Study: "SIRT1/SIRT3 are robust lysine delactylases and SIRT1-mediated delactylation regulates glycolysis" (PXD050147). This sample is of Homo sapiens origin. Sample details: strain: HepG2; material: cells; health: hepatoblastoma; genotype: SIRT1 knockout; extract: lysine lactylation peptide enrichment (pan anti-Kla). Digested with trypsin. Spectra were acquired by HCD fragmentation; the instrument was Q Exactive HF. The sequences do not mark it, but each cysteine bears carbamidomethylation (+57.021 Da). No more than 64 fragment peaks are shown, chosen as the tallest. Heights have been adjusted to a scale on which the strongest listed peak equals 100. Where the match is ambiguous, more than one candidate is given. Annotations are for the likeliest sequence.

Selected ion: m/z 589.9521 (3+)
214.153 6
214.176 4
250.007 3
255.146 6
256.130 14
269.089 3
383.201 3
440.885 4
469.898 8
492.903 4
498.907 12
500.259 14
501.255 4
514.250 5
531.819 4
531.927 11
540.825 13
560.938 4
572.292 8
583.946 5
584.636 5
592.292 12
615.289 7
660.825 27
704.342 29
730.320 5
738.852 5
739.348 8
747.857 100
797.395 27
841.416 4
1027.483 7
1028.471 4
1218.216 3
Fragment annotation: y6 at 500.259, y7 +D at 615.289, y8 +D at 730.320, y10 +PK(lac) at 1027.483, y10^2+ at 514.250, y11^2+ +R at 592.292, y12^2+ +H at 660.825, y13^2+ +S at 704.342, y14^2+ +S at 747.857, y14^3+ at 498.907, y15^2+ +V at 797.395, y15^3+ at 531.927, y16^3+ +S at 560.938, y2-NH3 at 255.146, y14-H2O^2+ at 738.852, y14-NH3^2+ at 739.348, b3-H2O at 256.130, precursor-H2O^3+ at 583.946
Proposed sequence: SSVSSHRPK(lac)DDGGGGPR (fairly confident)
Theoretical neutral mass: 1766.8296 Da; Precursor mass error: +2.8 ppm; Explained intensity: 79%; Cleavages seen: 10 of 16; Protein: Zinc finger protein 318 (ZNF318, Q5VUA4); Measured neutral mass: 1766.834 Da